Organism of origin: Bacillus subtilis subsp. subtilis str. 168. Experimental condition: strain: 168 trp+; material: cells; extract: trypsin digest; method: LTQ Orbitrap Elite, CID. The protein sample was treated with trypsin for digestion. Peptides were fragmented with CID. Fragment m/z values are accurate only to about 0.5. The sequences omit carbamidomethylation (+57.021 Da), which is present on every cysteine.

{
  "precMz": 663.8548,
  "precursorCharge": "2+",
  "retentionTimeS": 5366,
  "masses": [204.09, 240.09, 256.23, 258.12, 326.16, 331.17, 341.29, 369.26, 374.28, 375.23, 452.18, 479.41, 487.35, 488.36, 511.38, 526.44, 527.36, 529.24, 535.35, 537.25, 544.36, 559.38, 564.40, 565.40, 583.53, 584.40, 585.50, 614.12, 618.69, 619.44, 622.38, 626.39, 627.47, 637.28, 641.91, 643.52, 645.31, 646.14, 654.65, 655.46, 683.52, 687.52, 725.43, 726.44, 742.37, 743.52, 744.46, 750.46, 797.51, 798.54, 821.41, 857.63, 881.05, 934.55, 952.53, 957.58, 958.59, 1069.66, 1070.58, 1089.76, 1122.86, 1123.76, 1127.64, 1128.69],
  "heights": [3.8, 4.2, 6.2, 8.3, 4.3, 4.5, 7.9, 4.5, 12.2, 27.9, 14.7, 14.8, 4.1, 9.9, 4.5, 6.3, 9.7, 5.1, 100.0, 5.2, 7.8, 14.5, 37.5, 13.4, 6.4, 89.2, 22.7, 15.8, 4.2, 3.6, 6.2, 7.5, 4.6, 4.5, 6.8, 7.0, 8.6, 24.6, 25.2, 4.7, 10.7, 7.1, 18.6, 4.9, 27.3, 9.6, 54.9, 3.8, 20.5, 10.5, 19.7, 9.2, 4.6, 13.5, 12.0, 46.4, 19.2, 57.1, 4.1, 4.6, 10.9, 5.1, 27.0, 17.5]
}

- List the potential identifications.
  EQPDLGQALSLR 99%

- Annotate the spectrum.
  240.09 b2-H2O, 258.12 b2, 375.23 y3, 452.18 b4-H2O, 488.36 y4, 535.35 y10 2+, 559.38 y5, 622.38 b6-H2O, 687.52 y6, 744.46 y7, 750.46 b7-H2O, 821.41 b8-H2O, 857.63 y8, 934.55 b9-H2O, 952.53 b9, 1069.66 y10, 1070.58 y10 M+1